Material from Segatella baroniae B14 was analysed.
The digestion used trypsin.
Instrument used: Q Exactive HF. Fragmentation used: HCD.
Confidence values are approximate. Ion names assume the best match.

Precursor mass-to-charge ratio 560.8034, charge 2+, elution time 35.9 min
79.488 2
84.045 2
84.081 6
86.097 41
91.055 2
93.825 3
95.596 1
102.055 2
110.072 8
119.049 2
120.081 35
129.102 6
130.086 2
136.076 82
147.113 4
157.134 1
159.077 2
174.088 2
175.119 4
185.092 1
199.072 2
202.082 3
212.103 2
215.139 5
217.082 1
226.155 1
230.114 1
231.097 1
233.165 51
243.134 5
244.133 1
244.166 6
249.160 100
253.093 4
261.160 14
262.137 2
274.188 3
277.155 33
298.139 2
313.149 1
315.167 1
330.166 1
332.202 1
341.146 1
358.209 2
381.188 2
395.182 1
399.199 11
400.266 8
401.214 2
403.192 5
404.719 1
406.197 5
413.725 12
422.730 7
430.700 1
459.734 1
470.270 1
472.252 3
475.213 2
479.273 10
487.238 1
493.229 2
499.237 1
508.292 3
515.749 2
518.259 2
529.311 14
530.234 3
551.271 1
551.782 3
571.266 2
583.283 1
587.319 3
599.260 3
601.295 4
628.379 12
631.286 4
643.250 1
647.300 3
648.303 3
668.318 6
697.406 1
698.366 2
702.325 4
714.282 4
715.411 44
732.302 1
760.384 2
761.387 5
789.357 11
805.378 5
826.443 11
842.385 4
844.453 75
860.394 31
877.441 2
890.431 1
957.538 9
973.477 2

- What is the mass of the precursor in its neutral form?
  1119.592 Da; that is (m/z − 1.00728) times 2.

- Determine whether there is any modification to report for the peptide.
  The answer is no.

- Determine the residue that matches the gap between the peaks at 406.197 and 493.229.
  The residue mass of serine (S) is 87.032, which matches the gap of 87.032.

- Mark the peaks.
  y1: 147.113
y2: 244.166
y3: 400.266
y4: 529.311
y5: 628.379
y6: 715.411
y6(2+): 358.209
y7: 844.453
y7(2+): 422.730
y8: 957.538
y8(2+): 479.273
b2: 277.155
b3: 406.197
b4: 493.229
b7: 877.441
y1-H2O: 129.102
y1-NH3: 130.086
y2-H2O: 226.155
y6-H2O: 697.406
y7-H2O: 826.443
y7-H2O(2+): 413.725
y8-H2O(2+): 470.270
a2: 249.160
internal-ES-H2O: 199.072
internal-LE-CO: 215.139
internal-ES: 217.082
internal-LE: 243.134
internal-LES: 330.166
internal-SVER: 472.252
imm E-H2O: 84.045
imm K-NH3: 84.081
imm L/I: 86.097
imm E: 102.055
imm Y: 136.076

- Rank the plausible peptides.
  YLESVERPK, 99%
Likely also present: FIASATMHDK/2 at m/z 560.78, with b2 261.160, y3 399.199, y5 631.286, y6 702.325, y7 789.357, y8 860.394, y9 973.477